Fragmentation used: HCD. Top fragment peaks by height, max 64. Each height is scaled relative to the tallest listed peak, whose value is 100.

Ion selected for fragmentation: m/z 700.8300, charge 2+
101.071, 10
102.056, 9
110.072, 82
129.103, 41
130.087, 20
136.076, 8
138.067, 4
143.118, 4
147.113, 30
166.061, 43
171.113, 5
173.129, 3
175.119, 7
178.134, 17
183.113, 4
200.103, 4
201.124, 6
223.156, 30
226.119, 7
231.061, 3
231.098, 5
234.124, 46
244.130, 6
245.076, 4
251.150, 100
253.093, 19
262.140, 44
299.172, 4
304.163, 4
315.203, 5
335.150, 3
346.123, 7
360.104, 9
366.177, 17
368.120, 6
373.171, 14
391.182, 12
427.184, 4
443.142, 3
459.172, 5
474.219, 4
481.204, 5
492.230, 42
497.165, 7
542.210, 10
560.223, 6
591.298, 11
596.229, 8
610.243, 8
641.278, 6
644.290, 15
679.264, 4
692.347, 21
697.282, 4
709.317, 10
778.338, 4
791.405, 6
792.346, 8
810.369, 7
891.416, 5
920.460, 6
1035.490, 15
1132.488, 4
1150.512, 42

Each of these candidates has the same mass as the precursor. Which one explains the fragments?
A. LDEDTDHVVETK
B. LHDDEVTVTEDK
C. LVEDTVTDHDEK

Answer: B

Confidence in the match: 99%
Fragment annotation: 147.113 is y1; 262.140 is y2; 391.182 is y3; 492.230 is y4; 591.298 is y5; 692.347 is y6; 920.460 is y8; 1035.490 is y9; 1150.512 is y10; 644.290 is y11²⁺; 251.150 is b2; 366.177 is b3; 481.204 is b4; 610.243 is b5; 709.317 is b6; 810.369 is b7; 129.103 is y1-H2O; 130.087 is y1-NH3; 244.130 is y2-H2O; 373.171 is y3-H2O; 474.219 is y4-H2O; 792.346 is b7-H2O; 891.416 is b8-H2O; 223.156 is a2; 173.129 is internal VT-CO; 183.113 is internal VT-H2O; 201.124 is internal VT; 231.061 is internal DD; 231.098 is internal TE; 245.076 is internal DE; 253.093 is internal HD; 346.123 is internal TED; 360.104 is internal DDE; 368.120 is internal HDD; 459.172 is internal DDEV; 497.165 is internal HDDE; 102.056 is E immonium; 110.072 is H immonium